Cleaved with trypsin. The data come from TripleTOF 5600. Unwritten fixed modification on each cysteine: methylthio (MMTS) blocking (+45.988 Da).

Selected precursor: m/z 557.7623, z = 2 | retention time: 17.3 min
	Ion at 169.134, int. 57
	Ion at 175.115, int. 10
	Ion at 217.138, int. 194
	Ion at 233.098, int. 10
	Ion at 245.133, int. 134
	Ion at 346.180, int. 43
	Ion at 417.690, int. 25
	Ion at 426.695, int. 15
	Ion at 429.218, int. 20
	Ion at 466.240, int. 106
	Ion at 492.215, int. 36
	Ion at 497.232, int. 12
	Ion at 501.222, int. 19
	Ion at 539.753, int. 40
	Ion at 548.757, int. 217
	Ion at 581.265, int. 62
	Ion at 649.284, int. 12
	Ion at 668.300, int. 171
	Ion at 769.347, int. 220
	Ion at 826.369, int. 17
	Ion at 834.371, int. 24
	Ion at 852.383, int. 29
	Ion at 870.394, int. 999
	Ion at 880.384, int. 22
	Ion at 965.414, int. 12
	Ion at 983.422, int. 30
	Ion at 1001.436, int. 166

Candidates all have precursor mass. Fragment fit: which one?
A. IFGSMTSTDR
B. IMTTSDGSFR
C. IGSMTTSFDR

Answer: B

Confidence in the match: secure, 99%
Identified fragments: 175.12 (y1) | 217.14 (a2) | 233.10 (internal MT) | 245.13 (b2) | 346.18 (b3) | 426.70 (y8-H2O(2+)) | 429.22 (b4-H2O) | 466.24 (y4) | 492.22 (y9-H2O(2+)) | 501.22 (y9(2+)) | 548.76 (prec-H2O(2+)) | 581.27 (y5) | 649.28 (b6) | 668.30 (y6) | 769.35 (y7) | 852.38 (y8-H2O) | 870.39 (y8) | 983.42 (y9-H2O) | 1001.44 (y9)